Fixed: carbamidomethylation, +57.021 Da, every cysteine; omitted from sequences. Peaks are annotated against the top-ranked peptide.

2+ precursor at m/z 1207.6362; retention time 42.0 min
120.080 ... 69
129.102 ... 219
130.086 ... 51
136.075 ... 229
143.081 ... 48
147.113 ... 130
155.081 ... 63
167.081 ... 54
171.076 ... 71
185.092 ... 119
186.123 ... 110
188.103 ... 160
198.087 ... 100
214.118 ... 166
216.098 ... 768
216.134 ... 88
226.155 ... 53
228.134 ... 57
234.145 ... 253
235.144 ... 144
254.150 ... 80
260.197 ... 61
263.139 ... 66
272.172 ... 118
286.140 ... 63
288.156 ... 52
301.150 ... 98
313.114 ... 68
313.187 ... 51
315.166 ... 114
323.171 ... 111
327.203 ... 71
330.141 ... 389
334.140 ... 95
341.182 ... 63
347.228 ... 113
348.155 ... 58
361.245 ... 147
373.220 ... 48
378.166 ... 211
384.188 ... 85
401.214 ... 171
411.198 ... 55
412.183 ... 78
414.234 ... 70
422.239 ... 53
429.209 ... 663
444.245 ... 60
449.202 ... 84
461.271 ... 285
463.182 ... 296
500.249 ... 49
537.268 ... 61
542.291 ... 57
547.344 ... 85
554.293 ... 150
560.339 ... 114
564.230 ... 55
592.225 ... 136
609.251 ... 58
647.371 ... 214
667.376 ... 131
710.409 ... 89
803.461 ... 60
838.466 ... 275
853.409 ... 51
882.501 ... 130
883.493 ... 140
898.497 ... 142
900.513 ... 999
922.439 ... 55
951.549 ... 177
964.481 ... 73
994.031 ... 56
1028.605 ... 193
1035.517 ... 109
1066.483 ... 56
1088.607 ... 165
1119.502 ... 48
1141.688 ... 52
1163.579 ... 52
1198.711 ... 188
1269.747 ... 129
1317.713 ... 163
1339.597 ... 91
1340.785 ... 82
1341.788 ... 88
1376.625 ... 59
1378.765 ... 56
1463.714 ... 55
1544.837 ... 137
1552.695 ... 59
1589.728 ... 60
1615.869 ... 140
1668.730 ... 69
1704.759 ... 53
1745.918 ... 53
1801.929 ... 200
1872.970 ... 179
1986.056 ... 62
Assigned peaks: {"y1 +K": 147.11, "y2 +L": 260.20, "y3 +T": 361.25, "y5 +SV": 547.34, "y6 +Y": 710.41, "y8 +GA": 838.47, "y9 +I": 951.55, "y10 +H": 1088.61, "y12 +TQ": 1317.71, "y15 +GGI": 1544.84, "y16 +A": 1615.87, "y18 +GE": 1801.93, "y19 +A": 1872.97, "y20 +I": 1986.06, "b2 +NT": 216.10, "b3 +N": 330.14, "b4 +V": 429.21, "b5 +I": 542.29, "b15": 1463.71, "y1-H2O": 129.10, "y1-NH3": 130.09, "b2-H2O": 198.09, "b3-NH3": 313.11, "b4-H2O": 411.20, "b4-NH3": 412.18, "b9-NH3": 853.41, "a2": 188.10, "a4": 401.21, "internal-GGI": 228.13, "internal-SVT": 288.16, "internal-TNV": 315.17, "internal-NVI": 327.20, "Imm-Y": 136.08}
Ranking: {"NTNVIAGEAGGITQHIGAYSVTLK": "very strong"}
Mass error: -0.9 ppm | Backbone bonds with an ion: 16 of 23 | Source protein: Translation initiation factor IF-2 (infB, A0A2D3LIT6) | Species: Prevotella intermedia | Residues the ladder does not order: N1-T2, G7-E8, G10-I12, T13-Q14, G17-A18, S20-V21

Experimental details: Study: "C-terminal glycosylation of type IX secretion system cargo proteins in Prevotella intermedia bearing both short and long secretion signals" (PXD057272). Sample from Prevotella intermedia ATCC 25611 = DSM 20706. Recorded for this sample: strain: ATCC 25611; medium: brain-heart infusion and tryptic soy broth with hemin, vitamin K and cysteine; time: 24 h growth. Digestion enzyme: trypsin. Acquisition instrument: Orbitrap Fusion Lumos.